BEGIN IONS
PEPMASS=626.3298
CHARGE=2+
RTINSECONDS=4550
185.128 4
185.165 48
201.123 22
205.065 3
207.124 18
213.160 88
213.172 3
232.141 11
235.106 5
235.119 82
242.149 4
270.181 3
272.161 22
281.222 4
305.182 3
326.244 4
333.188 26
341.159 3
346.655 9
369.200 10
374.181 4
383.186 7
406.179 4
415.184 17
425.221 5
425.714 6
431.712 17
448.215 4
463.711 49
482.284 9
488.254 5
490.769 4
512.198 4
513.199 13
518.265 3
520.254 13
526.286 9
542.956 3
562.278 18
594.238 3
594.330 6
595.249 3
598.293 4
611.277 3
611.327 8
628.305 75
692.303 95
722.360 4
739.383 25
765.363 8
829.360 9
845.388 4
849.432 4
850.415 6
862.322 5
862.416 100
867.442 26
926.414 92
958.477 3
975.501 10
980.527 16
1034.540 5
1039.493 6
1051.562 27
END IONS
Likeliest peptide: VLIPHPM[Oxidation]DTGR (confidence 99%)
Modifications: oxidation on M7
Theoretical neutral mass: 1250.6441 Da
Precursor mass error: +0.7 ppm
Cleavages seen: 8 of 10
Protein match: Sulfur oxidation protein SoxZ (soxZ, Q8KDM8)
Residues: 16-26
Protein's organism: Chlorobaculum tepidum
Measured neutral mass: 1250.645 Da
Residues whose order the peaks leave open: V1-L2, G10-R11
Labelled peaks: 232.141 (y2), 333.188 (y3), 448.215 (y4), 595.249 (y5), 692.303 (y6), 346.655 (y6^2), 829.360 (y7), 415.184 (y7^2), 926.414 (y8), 463.711 (y8^2), 1039.493 (y9), 520.254 (y9^2), 213.160 (b2), 326.244 (b3), 628.305 (y6-CH4SO), 765.363 (y7-CH4SO), 383.186 (y7-CH4SO^2), 406.179 (y7-H2O^2), 862.416 (y8-CH4SO), 431.712 (y8-CH4SO^2), 975.501 (y9-CH4SO), 488.254 (y9-CH4SO^2), 185.165 (a2), 594.330 (p-CH4SO^2), 207.124 (int. PH-CO), 235.119 (int. PH), 594.238 (int. PHPM[Oxidation]D)

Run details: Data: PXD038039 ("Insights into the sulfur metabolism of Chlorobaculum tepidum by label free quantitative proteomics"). The analysed material came from Chlorobaculum tepidum TLS. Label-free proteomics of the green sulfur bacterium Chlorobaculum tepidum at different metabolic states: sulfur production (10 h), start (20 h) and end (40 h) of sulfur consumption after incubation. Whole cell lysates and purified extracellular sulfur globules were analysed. Sample conditions: material: whole cell lysate; time: 40 hours post incubation. Digestion: trypsin. Fragmentation used: HCD.